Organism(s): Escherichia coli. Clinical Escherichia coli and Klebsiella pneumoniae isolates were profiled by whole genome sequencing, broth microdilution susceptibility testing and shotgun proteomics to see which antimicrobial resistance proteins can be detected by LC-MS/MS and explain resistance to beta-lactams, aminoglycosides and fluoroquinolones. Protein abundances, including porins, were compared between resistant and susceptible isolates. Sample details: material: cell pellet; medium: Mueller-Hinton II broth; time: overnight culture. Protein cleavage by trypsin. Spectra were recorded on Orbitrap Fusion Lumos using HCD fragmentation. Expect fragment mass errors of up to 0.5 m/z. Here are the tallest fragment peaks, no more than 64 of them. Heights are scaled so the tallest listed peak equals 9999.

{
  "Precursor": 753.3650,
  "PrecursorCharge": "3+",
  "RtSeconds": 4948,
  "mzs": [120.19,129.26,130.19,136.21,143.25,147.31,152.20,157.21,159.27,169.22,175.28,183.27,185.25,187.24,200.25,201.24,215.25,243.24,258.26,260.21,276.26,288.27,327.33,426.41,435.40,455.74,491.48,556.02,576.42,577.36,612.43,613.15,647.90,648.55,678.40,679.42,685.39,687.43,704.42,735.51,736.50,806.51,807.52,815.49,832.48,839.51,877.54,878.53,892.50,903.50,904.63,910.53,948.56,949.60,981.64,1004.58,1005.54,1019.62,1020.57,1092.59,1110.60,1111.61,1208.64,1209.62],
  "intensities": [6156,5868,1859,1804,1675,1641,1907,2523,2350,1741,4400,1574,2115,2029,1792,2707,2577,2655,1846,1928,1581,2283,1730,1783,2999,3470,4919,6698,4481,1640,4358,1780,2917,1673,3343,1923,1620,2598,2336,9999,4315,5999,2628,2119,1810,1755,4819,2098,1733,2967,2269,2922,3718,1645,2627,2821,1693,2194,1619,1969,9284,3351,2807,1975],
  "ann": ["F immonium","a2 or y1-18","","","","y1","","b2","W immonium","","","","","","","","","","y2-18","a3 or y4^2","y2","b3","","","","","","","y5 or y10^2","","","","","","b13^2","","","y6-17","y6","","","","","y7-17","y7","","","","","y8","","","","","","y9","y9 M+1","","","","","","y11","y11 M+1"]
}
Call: GVMTAFMQALGFTAQQGGWEK
ID confidence: 99%
Formula: C101H152N26O29S2; Matched intensity: 30%; Cleavages seen: 9 of 20; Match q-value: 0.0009; Organism: Escherichia coli